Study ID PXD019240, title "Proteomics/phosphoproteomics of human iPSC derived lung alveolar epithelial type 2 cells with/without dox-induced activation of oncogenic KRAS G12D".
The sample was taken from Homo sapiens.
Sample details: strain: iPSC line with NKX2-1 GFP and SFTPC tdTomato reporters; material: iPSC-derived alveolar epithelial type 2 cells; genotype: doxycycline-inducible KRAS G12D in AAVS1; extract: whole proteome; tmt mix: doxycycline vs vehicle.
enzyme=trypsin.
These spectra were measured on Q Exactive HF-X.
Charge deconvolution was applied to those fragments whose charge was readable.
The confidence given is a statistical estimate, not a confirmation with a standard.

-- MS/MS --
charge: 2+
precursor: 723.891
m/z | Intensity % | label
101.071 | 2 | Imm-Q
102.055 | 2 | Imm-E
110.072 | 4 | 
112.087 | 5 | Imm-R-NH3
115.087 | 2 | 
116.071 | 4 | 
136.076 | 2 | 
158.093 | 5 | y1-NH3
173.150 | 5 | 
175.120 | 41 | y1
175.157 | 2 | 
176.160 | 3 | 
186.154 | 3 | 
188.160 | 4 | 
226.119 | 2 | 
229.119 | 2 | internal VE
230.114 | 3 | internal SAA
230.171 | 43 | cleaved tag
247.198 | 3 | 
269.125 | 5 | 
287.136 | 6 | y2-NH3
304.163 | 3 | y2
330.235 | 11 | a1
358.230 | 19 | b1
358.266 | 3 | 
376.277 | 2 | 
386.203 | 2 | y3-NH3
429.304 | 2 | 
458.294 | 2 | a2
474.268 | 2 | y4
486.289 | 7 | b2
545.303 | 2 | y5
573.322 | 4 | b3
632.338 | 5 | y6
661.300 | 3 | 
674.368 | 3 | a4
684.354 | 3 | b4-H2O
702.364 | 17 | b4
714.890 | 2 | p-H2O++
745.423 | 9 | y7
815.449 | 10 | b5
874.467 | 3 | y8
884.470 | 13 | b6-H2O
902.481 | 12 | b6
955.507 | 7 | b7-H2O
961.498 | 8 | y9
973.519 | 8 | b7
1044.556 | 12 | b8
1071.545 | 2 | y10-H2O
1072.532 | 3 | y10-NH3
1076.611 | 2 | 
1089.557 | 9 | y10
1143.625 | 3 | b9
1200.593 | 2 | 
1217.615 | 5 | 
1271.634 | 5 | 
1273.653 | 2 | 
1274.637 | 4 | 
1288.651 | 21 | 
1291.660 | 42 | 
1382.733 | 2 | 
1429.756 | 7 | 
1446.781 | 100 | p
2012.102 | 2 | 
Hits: {"(+229.16)-QQSEISAAVER": "99%"}
Mods: a TMT 6/10/11-plex tag on the N-terminus
Calculated mass: 1445.7677 Da
Explained intensity: 73%
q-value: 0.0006
Protein: Protein PRRC2C (PRRC2C, Q9Y520)
Taxon: Homo sapiens
Measured neutral mass: 1445.767 Da
Order not shown by the fragments: none